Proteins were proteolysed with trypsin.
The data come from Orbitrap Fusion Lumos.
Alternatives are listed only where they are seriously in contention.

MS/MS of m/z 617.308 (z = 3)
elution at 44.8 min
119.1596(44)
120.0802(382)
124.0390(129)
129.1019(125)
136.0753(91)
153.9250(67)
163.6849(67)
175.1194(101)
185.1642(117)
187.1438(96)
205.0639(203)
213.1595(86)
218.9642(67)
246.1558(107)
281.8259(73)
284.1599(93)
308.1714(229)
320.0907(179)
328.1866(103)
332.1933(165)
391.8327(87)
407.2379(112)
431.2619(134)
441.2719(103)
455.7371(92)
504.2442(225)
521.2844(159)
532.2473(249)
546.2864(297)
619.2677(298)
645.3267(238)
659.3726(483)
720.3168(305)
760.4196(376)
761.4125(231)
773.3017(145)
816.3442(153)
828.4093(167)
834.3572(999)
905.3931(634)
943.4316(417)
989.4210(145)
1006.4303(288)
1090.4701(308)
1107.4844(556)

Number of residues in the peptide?
Peptide length = 17 residues.

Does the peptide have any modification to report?
Modifications to report: none.

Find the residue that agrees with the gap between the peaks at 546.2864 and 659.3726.
With a residue mass of 113.0841, leucine or isoleucine (L/I) matches the gap of 113.0862.

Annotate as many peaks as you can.
120.08 = imm(F), 129.10 = y1-H2O, 136.08 = imm(Y), 308.17 = b3, 328.19 = int. IDV, 332.19 = y3, 407.24 = b4, 431.26 = y4, 521.28 = b5, 546.29 = y5, 659.37 = y6, 760.42 = y7, 828.41 = b8, 943.43 = b9

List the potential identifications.
VAHVNYGSDFTIDVANK [0.99]

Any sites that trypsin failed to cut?
No site was missed.

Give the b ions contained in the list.
b3, b4, b5, b8 and b9.

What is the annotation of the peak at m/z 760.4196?
The ion observed at m/z 760.4196 is y7. It represents the last 7 residues (TIDVANK), charge 1+.

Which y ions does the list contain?
y3, y4, y5, y6 and y7.